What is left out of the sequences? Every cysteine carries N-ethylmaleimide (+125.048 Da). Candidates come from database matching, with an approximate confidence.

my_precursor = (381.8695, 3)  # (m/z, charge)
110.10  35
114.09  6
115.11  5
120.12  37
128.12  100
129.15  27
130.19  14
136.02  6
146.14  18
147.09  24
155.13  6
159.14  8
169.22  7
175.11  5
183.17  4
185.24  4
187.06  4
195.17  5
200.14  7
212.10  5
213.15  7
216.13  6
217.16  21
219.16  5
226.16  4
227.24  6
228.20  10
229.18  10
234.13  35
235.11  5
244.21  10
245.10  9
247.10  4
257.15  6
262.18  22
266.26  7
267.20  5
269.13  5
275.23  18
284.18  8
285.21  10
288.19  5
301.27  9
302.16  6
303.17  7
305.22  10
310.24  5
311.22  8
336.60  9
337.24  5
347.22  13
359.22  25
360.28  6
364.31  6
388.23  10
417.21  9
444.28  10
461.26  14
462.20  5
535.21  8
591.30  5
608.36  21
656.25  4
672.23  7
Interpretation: (+26)-FAGGLHFSGPK
P(correct): 0.85
Precursor mass error: -0.5 ppm | Explained intensity: 31% | Bonds covered: 7 of 10 | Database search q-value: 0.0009 | From protein: Neuroblast differentiation-associated protein AHNAK (AHNAK, Q09666) | Taxon: Homo sapiens | Stretches of unproven order: F1-G4
Annotation: 110.10 = Imm-H | 120.12 = Imm-F | 146.14 = a1 | 147.09 = y1 | 217.16 = a2 | 226.16 = y2-H2O | 244.21 = y2 | 301.27 = y3 | 305.22 = b6²⁺ | 336.60 = y6²⁺ | 359.22 = b4 | 360.28 = b4 13C | 388.23 = y4 | 535.21 = y5 | 591.30 = b6-H2O

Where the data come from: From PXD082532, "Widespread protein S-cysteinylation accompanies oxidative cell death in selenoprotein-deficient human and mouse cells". Species in the dataset: Homo sapiens and Mus musculus. Recorded for this sample: extract: in-gel tryptic digest. Digestion was done with trypsin. Instrument: Orbitrap Fusion Lumos (fragmentation by HCD). Fragment tolerance: 0.5 m/z.